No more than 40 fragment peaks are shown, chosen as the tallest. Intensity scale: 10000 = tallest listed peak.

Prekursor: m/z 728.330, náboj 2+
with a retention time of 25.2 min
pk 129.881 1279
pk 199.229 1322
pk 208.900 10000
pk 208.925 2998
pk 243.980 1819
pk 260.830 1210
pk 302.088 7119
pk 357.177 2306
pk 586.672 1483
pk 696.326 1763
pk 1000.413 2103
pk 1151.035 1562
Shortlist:
#1 IENVHDEEAPM(+15.99)R (possible, 60%)
Observed mass: 1454.645 Da
Peak assignments: 1000.413 (y8), 357.177 (b3), 696.326 (prec-CH4SO²⁺)

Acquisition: The analysed material came from Arabidopsis thaliana. Recorded for this sample: strain: Columbia-0; genotype: wild type. The proteins had been digested by trypsin. The instrument in this experiment was Q Exactive HF; ions were fragmented by HCD.